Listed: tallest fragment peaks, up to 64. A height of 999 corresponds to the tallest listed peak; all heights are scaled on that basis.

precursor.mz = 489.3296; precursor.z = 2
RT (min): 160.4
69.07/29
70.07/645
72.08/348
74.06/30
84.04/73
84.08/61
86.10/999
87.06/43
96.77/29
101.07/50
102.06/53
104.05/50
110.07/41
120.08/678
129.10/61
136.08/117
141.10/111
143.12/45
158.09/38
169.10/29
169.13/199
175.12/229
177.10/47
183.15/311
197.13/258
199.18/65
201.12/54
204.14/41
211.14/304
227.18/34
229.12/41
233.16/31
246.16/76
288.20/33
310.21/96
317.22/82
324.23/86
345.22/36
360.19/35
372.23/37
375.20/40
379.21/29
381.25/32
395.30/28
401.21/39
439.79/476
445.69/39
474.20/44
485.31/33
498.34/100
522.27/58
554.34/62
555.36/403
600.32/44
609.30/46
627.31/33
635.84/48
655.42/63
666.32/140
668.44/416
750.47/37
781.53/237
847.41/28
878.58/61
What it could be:
1. VPLLGPIIR, very strong, 99%
Chemical formula: C47H84N12O10 | Calculated monoisotopic mass: 976.6433 Da | Precursor mass error: +1.3 ppm | Matched intensity: 66% | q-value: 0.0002 | Precursor neutral mass: 976.645 Da | Order not shown by the fragments: P6-I7
Peaks accounted for: 70.07 immonium P, 72.08 immonium V, 86.10 immonium L/I, 158.09 y1-NH3+, 169.13 a2+, 175.12 y1+, 183.15 int PL-CO, 197.13 b2+, 199.18 int LL-CO, 211.14 int PL, 227.18 int LL, 288.20 y2+, 310.21 b3+, 324.23 int PLL, 381.25 int PLLG, 439.79 y8++, 498.34 y4+, 555.36 y5+, 668.44 y6+, 781.53 y7+, 878.58 y8+

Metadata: Cleavage enzyme: trypsin. Instrument used: Q Exactive. Fragmentation used: HCD.